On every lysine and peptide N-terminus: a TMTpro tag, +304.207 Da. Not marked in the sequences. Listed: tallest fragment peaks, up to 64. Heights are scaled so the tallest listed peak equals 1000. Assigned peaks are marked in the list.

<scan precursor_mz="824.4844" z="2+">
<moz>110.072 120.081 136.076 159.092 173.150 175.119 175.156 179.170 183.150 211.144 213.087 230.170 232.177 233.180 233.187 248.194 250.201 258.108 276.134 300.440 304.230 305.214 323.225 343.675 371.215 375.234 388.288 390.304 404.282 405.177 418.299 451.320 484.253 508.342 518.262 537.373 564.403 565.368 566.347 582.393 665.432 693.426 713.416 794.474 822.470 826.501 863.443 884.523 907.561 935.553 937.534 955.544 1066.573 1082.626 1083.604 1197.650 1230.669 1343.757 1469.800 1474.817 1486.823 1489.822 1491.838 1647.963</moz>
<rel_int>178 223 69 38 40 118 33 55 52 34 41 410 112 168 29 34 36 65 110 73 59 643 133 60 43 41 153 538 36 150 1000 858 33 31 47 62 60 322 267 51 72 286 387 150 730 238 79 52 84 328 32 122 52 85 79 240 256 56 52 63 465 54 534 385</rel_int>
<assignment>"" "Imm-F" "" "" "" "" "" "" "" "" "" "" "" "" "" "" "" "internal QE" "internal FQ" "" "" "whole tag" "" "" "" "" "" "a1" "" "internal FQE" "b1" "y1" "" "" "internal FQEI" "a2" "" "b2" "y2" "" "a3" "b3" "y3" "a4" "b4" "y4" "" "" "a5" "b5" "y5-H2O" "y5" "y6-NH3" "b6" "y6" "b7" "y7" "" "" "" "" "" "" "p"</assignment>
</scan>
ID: IFQEIFDK (confidence 0.99)
Modified residues: only the fixed ones; Molecular formula: C66[13C]14H124N12[15N]4O20; Matched intensity: 69%; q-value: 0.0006; Measured neutral mass: 1646.954 Da; Termini: one end was not made by the enzyme

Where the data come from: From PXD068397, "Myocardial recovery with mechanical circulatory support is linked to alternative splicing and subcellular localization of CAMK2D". Organism(s): Homo sapiens. For digestion, trypsin was used. Acquired on Q Exactive HF-X. Charge deconvolution was applied to those fragments whose charge was readable.